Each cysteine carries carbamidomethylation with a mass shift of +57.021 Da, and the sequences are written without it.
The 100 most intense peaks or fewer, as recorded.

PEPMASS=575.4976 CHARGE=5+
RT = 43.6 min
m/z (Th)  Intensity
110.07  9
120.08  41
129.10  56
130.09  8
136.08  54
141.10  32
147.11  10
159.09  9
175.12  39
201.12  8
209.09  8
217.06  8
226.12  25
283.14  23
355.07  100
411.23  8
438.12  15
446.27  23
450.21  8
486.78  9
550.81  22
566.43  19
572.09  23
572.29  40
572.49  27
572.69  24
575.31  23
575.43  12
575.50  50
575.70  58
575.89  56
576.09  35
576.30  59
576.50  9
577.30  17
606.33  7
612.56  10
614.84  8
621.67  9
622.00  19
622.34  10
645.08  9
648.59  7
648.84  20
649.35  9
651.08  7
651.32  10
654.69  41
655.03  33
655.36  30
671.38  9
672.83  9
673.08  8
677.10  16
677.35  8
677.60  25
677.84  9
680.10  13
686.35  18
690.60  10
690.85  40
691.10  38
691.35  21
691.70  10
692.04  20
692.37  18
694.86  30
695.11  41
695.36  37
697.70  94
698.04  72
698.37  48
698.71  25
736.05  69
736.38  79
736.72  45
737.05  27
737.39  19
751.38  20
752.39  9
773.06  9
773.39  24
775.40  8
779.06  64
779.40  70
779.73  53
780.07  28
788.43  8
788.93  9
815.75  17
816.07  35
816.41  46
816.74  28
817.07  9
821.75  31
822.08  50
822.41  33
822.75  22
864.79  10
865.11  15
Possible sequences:
#1 PANKQEDEVMRAYLQQLRQETGLR (0.99)
Modified residues: none; Molecular formula: C121H201N39O40S; Intensity explained: 50%; Bond coverage: 14 of 23; Protein match: Actin-related protein 2/3 complex subunit 3 (ARPC3, O15145); Measured neutral mass: 2872.452 Da; Stretches of unproven order: P1-N3, M10-R11, A12-Y13, L17-E20, T21-L23
Annotated peaks:
- imm. Y, 136.08
- a2, 141.10
- y1, 175.12
- b3, 283.14
- b4, 411.23
- y4, 446.27
- y8^2, 486.78
- y9^2, 550.81
- parent-17^5, 572.09
- parent-17^5 iso1, 572.29
- parent-17^5 iso2, 572.49
- parent-17^5 iso3, 572.69
- y10-17^2, 606.33
- y10^2, 614.84
- y15^3, 621.67
- y15^3 iso1, 622.00
- y15^3 iso2, 622.34
- y16^3, 654.69
- y16^3 iso1, 655.03
- y16^3 iso2, 655.36
- y11^2, 671.38
- y6-17, 686.35
- y17^3, 697.70
- y17^3 iso1, 698.04
- y17^3 iso2, 698.37
- y17^3 iso3, 698.71
- y18^3, 736.05
- y18^3 iso1, 736.38
- y18^3 iso2, 736.72
- y18^3 iso3, 737.05
- y19^3, 779.06
- y19^3 iso1, 779.40
- y19^3 iso2, 779.73
- y19^3 iso3, 780.07
- y13^2, 788.43
- y13^2 iso1, 788.93
- y20^3, 821.75
- y20^3 iso1, 822.08
- y20^3 iso2, 822.41
- y20^3 iso3, 822.75

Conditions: Source organism: Homo sapiens. The digest was prepared with trypsin. The experiment used HCD for fragmentation.